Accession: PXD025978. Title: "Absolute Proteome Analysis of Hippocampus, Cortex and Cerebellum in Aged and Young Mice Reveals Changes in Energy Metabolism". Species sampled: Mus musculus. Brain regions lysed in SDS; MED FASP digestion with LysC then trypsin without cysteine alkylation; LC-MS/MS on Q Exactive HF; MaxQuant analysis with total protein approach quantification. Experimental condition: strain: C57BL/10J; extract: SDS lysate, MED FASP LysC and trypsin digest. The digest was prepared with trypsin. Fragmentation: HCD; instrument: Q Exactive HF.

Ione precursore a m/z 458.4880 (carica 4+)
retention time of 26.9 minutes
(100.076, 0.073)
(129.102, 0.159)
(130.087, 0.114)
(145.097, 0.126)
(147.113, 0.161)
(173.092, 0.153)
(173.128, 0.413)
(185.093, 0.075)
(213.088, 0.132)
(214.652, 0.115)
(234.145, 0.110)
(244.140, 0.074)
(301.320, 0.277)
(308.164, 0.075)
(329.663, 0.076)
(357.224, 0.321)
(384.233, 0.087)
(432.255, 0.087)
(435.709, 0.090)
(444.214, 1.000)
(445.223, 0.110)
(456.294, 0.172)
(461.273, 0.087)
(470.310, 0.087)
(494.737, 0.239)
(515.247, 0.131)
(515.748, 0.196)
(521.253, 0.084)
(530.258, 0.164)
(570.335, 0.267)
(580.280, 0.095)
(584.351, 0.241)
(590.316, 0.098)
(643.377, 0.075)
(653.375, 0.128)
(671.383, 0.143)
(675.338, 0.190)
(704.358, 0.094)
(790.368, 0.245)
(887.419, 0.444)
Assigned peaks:
m/z 147.113: y1
m/z 432.255: y3
m/z 675.338: y5
m/z 790.368: y6
m/z 887.419: y7
m/z 444.214: y7^2
m/z 494.737: y8^2
m/z 530.258: y9^2
m/z 357.224: b3
m/z 470.310: b4
m/z 584.351: b5
m/z 671.383: b6
m/z 129.102: y1-H2O
m/z 130.087: y1-NH3
m/z 329.663: y5-NH3^2
m/z 521.253: y9-H2O^2
m/z 653.375: b6-H2O
m/z 173.128: a2
m/z 145.097: internal TA-CO
m/z 173.092: internal TA
m/z 185.093: internal PD-CO
m/z 213.088: internal PD
m/z 384.233: internal RIN
Match: SLRINSTATPDQDREK
Estimated confidence: very strong
Modifications: none; Matched intensity: 69%; Source protein: STE20-like serine/threonine-protein kinase (Slk, O54988); Residues: 1087-1102; Species: Mus musculus
Another precursor seems to contribute: SRLVNTNENLSK [z=3] - y2 234.145, b2 244.140, b4 456.294, y4 461.273, b5 570.335, y5 590.316, y6 704.358